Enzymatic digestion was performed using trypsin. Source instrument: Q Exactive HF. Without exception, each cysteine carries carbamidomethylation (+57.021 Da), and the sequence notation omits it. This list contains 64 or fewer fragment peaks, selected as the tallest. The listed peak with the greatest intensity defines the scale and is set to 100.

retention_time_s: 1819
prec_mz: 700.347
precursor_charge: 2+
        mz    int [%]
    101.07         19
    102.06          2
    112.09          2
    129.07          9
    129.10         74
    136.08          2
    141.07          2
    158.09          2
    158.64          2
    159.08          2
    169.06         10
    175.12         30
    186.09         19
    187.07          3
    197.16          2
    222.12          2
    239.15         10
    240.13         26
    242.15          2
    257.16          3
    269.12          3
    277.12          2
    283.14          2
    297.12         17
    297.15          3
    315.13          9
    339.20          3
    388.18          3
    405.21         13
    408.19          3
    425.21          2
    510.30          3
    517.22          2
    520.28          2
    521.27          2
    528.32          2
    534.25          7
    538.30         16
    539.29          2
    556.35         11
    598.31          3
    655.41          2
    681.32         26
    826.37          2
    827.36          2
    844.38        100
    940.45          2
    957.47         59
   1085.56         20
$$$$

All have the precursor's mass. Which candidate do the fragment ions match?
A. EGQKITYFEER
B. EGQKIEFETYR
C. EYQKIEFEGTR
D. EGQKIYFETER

Option D, EGQKIYFETER.

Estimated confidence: 99%
Interpreted peaks: 101.07 -> imm(Q), 102.06 -> a1, 112.09 -> imm(R-NH3), 136.08 -> imm(Y), 158.09 -> y1-NH3, 159.08 -> a2, 169.06 -> b2-H2O, 175.12 -> y1, 186.09 -> GQ internal, 187.07 -> b2, 257.16 -> QK internal, 277.12 -> FE internal, 297.12 -> b3-H2O, 315.13 -> b3, 388.18 -> y3-NH3, 405.21 -> y3, 425.21 -> b4-H2O, 517.22 -> y4-NH3, 534.25 -> y4, 538.30 -> b5-H2O, 598.31 -> y9-H2O²⁺, 681.32 -> y5, 826.37 -> y6-H2O, 827.36 -> y6-NH3, 844.38 -> y6, 940.45 -> y7-NH3, 957.47 -> y7, 1085.56 -> y8